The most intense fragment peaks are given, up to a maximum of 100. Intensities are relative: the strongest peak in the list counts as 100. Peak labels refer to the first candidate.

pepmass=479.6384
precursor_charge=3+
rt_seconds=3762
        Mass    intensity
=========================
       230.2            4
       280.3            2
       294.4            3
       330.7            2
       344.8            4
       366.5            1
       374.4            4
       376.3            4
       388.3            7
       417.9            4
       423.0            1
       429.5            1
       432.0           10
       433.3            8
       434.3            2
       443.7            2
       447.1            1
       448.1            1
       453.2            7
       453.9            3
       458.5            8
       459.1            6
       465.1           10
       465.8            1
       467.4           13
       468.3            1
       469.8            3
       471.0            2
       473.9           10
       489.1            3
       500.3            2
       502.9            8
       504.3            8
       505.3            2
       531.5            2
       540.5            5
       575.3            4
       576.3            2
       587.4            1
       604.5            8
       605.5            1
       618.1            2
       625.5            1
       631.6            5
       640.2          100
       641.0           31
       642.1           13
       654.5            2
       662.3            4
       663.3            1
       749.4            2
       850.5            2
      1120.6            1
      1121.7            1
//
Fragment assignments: 376.3 = y1; 433.3 = y2; 504.3 = y3; 575.3 = y4; 662.3 = y5; 749.4 = y6; 294.4 = b1++; 344.8 = b2++; 388.3 = b3++; 432.0 = b4++; 467.4 = b5++; 502.9 = b6++; 473.9 = parent-H2O+++; 434.3 = y2 isotope; 505.3 = y3 isotope; 576.3 = y4 isotope; 663.3 = y5 isotope
Matches:
* (+229.16)-K(+229.16)TSSAAGK(+229.16)	0.99
Calculated mass: 1435.8967 Da
Backbone bonds with an ion: 7 of 7
Organism: Rattus norvegicus
Precursor neutral mass: 1435.893 Da

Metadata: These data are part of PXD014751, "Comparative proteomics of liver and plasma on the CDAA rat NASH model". The material is from Rattus norvegicus. The proteins were cleaved with trypsin. Acquired on Orbitrap Fusion Lumos with CID. Expect fragment mass errors of up to 0.5 m/z.